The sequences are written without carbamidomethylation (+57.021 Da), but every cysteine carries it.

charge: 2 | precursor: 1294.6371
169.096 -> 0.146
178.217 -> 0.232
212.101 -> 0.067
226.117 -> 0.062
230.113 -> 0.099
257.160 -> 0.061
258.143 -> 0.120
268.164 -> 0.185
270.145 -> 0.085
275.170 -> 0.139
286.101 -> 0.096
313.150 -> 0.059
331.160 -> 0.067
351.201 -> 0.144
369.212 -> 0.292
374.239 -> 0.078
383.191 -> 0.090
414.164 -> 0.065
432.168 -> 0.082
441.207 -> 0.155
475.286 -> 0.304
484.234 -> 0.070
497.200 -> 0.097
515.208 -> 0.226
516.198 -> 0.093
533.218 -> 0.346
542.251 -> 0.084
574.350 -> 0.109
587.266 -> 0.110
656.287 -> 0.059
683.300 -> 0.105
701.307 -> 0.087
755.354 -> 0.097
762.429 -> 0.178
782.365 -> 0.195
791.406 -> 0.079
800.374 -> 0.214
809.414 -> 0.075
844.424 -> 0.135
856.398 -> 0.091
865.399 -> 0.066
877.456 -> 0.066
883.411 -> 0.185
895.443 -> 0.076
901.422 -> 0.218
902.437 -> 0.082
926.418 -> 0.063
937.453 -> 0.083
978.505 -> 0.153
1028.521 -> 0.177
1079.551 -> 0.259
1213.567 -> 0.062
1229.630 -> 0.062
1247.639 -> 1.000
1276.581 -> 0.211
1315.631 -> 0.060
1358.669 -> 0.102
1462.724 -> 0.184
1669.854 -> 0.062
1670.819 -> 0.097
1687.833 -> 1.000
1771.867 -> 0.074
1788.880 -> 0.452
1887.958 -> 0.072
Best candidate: DSTQTPAVTPQSQPATTDSTVTVQK
Estimated confidence: 0.99
PTMs: none
Formula: C107H178N30O44
Error: -0.6 ppm
Intensity explained: 81%
Backbone bonds with an ion: 16 of 24
Protein's organism: Homo sapiens
Order not shown by the fragments: D1-Q4, P6-A7, P10-Q11, P14-A15, S19-T20, Q24-K25
Peak identities:
- PA internal, 169.096
- TQ-H2O internal, 212.101
- PQ internal, 226.117
- TQ internal, 230.113
- y2-H2O, 257.160
- y2-NH3, 258.143
- PAV internal, 268.164
- TPA internal, 270.145
- y2, 275.170
- b3-H2O, 286.101
- PQS internal, 313.150
- TQT internal, 331.160
- TPAV internal, 369.212
- y3, 374.239
- b4-H2O, 414.164
- b4, 432.168
- PQSQ internal, 441.207
- y4, 475.286
- b5-H2O, 515.208
- b5-NH3, 516.198
- b5, 533.218
- y5, 574.350
- b7-H2O, 683.300
- b7, 701.307
- y7, 762.429
- b8-H2O, 782.365
- b8, 800.374
- y16(2+), 844.424
- y8, 877.456
- b9-H2O, 883.411
- b9, 901.422
- y9, 978.505
- y20(2+), 1028.521
- y10, 1079.551
- b12, 1213.567
- y12-H2O, 1229.630
- y12, 1247.639
- y13-NH3, 1358.669
- y14, 1462.724
- y16-NH3, 1670.819
- y16, 1687.833
- y17-NH3, 1771.867
- y17, 1788.880
- y18, 1887.958

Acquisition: Sampled organism(s): Homo sapiens. The peptides result from digestion with trypsin. Source instrument: Orbitrap Fusion Lumos.